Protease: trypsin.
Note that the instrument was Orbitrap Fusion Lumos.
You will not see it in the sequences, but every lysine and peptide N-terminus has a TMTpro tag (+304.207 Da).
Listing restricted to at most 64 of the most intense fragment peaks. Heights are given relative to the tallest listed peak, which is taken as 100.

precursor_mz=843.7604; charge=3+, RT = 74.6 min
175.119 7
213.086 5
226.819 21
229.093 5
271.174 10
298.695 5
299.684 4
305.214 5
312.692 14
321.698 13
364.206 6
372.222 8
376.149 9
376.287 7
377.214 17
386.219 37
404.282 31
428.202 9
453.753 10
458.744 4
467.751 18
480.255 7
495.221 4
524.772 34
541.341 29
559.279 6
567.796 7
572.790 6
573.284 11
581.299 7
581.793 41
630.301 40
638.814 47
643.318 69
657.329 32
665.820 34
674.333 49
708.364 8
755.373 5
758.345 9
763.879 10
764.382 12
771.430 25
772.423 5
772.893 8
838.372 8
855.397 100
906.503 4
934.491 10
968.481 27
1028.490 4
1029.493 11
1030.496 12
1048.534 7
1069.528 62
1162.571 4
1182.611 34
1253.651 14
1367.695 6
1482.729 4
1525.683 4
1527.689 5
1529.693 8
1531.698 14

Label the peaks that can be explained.
175.119,y1 +R
480.255,y4 +FTG
643.318,y5 +Y
758.345,y6 +D
855.397,y7 +P
428.202,y7²⁺
968.481,y8 +L
1069.528,y9 +T
1182.611,y10 +L
1253.651,y11 +A
1367.695,y12 +N
404.282,b1 +V
541.341,b2 +H
271.174,b2²⁺
321.698,b3²⁺ +T
771.430,b4 +E
386.219,b4²⁺
934.491,b5 +Y
467.751,b5²⁺
1048.534,b6 +N
524.772,b6²⁺
1162.571,b7 +N
581.793,b7²⁺
638.814,b8²⁺ +N
674.333,b9²⁺ +A
838.372,y7-NH3
312.692,b3-H2O²⁺
377.214,b4-H2O²⁺
458.744,b5-H2O²⁺
572.790,b7-H2O²⁺
573.284,b7-NH3²⁺
630.301,b8-NH3²⁺
665.820,b9-NH3²⁺
376.287,a1
906.503,a5
213.086,int PD
229.093,int NN
376.149,int PDY
305.214,whole tag

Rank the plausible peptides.
VHTEYNNNALTLPDYFTGR
Conf.: 0.99

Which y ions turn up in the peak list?
y1, y4, y5, y6, y7, y8, y9, y10, y11 and y12.

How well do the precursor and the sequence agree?
Calculated m/z 843.7613 implies an error of -1.1 ppm.

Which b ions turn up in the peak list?
b1, b2, b3, b4, b5, b6, b7, b8 and b9.

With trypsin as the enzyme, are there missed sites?
None.